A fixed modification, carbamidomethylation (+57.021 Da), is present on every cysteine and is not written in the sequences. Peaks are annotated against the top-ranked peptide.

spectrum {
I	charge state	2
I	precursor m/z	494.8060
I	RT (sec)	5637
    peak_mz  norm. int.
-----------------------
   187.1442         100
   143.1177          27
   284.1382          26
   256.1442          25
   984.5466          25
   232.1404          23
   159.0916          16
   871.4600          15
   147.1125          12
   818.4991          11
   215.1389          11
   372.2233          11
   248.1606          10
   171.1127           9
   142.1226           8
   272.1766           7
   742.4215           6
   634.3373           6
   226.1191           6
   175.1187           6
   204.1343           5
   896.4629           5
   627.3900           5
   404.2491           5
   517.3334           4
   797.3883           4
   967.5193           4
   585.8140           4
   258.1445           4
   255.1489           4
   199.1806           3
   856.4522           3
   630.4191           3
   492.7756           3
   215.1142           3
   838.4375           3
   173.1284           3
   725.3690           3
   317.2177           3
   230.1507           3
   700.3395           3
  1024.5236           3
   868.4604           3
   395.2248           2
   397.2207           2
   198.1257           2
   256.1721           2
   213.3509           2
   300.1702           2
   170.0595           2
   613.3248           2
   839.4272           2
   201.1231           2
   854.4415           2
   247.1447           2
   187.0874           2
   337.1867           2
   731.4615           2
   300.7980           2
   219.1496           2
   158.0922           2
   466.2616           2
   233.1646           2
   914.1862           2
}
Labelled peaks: 147.1125 is y1; 204.1343 is y2; 317.2177 is y3; 404.2491 is y4; 517.3334 is y5; 630.4191 is y6; 731.4615 is y7; 818.4991 is y8; 171.1127 is b2; 258.1445 is b3; 143.1177 is a2; 230.1507 is a3
Putative peptide: AVSTLLSLGK (99%)
Elemental formula: C44H81N11O14; Precursor mass error: +1.0 ppm; Matched intensity: 18%; Bonds covered: 8 of 9
Probable second peptide in the scan: TIPWLEDRVPQK/3 at m/z 494.61, with 215.1389 is b2; 372.2233 is y3; 627.3900 is y5; 742.4215 is y6; 871.4600 is y7; 984.5466 is y8

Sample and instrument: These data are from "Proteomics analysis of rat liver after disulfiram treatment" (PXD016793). The sample was sourced from Rattus norvegicus. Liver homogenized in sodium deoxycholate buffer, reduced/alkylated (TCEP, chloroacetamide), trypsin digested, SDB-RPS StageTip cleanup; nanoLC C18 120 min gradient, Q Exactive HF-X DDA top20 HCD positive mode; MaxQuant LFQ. Sample conditions: strain: Sprague-Dawley; material: liver; treatment: disulfiram; dose: 100 mg/kg body weight; medium: standard diet; time: 12 weeks. Protease used: trypsin. Fragmented by HCD.